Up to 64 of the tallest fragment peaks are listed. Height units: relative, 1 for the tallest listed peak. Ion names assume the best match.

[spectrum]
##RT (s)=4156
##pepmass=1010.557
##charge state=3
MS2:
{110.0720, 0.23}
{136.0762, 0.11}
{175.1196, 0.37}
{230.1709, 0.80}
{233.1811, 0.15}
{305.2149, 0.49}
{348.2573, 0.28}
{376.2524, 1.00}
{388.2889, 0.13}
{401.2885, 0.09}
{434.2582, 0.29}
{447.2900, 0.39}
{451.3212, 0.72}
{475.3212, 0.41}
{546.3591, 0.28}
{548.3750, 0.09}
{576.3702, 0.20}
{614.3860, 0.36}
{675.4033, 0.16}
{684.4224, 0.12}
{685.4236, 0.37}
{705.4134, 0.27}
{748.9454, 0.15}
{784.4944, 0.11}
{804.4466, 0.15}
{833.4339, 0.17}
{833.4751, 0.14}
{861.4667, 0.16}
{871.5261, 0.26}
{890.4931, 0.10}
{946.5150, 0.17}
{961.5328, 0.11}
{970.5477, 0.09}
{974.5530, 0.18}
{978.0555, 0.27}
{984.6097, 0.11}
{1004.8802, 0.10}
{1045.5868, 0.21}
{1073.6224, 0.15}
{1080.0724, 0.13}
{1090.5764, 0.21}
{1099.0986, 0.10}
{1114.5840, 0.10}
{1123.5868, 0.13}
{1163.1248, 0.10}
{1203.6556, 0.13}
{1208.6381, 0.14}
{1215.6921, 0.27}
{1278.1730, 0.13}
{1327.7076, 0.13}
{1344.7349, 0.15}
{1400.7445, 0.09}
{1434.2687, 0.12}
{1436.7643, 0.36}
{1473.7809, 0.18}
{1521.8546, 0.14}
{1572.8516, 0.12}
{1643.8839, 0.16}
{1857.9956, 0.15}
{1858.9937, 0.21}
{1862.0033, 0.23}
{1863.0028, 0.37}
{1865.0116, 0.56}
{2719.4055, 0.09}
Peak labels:
451.3212 → y_1
614.3860 → y_2
685.4236 → y_3
784.4944 → y_4
871.5261 → y_5
984.6097 → y_6
684.4224 → y_9++
748.9454 → y_10++
970.5477 → y_14++
1099.0986 → y_17++
1163.1248 → y_18++
1278.1730 → y_20++
1327.7076 → y_21++
376.2524 → b_1
475.3212 → b_2
576.3702 → b_3
705.4134 → b_4
833.4751 → b_5
890.4931 → b_6
961.5328 → b_7
1090.5764 → b_8
1203.6556 → b_9
1080.0724 → b_17++
1123.5868 → b_18++
1208.6381 → b_20++
1114.5840 → b_18-H2O++
348.2573 → a_1
548.3750 → a_3
1004.8802 → parent-NH3+++
136.0762 → Y immonium
305.2149 → cleaved tag
Candidates, best first:
1. [+304.2071]-AVTEQGAELSNEERNLLSVAYK[+304.2071] (prob. 99%)
PTMs: a TMTpro tag on the N-terminus and a TMTpro tag on K22; Formula: C119[13C]14H219N31[15N]4O44; Monoisotopic mass: 3028.6326 Da; Cleavages seen: 17 of 21; Protein's organism: Mus musculus; Measured neutral mass: 3028.649 Da

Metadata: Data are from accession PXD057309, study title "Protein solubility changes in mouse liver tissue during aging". In terms of species, the sample is from Mus musculus. The sample: run type: fraction series; material: liver; fraction: 40. Digested with trypsin. For these measurements the instrument was Orbitrap Exploris 480 and fragmentation was done by HCD.